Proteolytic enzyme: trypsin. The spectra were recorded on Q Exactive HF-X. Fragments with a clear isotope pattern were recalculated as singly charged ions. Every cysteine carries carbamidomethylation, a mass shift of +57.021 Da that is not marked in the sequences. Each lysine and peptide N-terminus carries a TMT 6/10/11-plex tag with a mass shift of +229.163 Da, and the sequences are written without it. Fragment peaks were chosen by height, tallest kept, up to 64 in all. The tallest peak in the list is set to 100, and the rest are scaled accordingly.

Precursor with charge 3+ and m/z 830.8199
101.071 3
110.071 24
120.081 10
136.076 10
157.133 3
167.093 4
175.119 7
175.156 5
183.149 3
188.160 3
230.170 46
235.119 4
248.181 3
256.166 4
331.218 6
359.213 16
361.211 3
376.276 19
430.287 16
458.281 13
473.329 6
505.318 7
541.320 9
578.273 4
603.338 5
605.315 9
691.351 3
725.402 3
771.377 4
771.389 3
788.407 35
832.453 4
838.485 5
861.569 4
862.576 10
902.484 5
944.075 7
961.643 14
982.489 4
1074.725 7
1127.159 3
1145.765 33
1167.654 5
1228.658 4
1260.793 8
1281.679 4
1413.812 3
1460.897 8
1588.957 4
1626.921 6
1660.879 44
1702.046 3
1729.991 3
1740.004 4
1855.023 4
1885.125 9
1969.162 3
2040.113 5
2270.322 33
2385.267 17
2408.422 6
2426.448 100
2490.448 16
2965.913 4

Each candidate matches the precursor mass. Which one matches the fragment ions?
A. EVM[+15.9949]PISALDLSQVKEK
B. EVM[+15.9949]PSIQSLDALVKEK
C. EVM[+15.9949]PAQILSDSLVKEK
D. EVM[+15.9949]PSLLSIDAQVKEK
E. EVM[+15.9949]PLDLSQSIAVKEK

B - EVM[+15.9949]PSIQSLDALVKEK. Matching b and y ions: 9 for A, 14 for B, 8 for C, 10 for D and 8 for E.

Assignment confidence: very strong, 99%
Fragment annotation: y(1) = 376.276; y(2) = 505.318; y(3) = 862.576; y(4) = 961.643; y(5) = 1074.725; y(6) = 1145.765; y(7) = 1260.793; y(9) = 1460.897; y(10) = 1588.957; y(11) = 1702.046; b(1) = 359.213; b(2) = 458.281; b(3) = 605.315; b(6) = 902.484; y(14)-CH4SO = 1969.162; b(3)-CH4SO = 541.320; b(5)-CH4SO = 725.402; b(5)-H2O = 771.389; b(6)-CH4SO = 838.485; b(10)-CH4SO = 1281.679; a(1) = 331.218; a(2) = 430.287; parent = 2490.448; Imm-Q = 101.071; cleaved tag = 230.170